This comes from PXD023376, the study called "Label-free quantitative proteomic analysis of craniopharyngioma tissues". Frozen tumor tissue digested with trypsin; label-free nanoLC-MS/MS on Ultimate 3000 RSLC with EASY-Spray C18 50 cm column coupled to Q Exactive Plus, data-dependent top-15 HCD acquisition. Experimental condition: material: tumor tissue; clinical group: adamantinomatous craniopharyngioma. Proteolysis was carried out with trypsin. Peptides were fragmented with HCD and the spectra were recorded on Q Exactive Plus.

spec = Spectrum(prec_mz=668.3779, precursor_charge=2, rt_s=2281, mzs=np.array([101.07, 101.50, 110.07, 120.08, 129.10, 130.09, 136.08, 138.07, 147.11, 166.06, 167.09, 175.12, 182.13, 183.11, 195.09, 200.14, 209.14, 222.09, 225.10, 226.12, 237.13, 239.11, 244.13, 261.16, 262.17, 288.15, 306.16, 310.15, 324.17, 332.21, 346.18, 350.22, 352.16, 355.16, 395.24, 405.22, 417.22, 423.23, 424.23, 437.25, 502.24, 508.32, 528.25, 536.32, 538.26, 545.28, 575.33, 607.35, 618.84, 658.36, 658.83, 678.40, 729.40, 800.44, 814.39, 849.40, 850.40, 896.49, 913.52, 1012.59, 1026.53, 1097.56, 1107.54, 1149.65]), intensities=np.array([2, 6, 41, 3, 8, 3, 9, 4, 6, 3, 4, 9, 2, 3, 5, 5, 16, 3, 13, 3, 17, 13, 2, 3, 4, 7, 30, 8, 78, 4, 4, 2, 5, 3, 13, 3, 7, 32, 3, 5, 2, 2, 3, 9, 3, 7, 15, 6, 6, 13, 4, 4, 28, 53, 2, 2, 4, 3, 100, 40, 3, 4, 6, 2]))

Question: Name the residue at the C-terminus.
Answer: Arginine (R)

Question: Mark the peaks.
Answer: 175.12: y1 | 346.18: y3 | 417.22: y4 | 545.28: y5 | 658.36: y6 | 729.40: y7 | 800.44: y8 | 913.52: y9 | 1012.59: y10 | 1149.65: y11 | 575.33: y11++ | 618.84: y12++ | 324.17: b3 | 423.23: b4 | 536.32: b5 | 607.35: b6 | 678.40: b7 | 528.25: y5-NH3 | 896.49: y9-NH3 | 306.16: b3-H2O | 405.22: b4-H2O | 395.24: a4 | 508.32: a5 | 209.14: int HV-CO | 225.10: int SH | 237.13: int HV | 350.22: int HVL | 437.25: int SHVL | 101.07: Imm-Q | 110.07: Imm-H

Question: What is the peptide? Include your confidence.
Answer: VSHVLAALQAGNR, probability 99%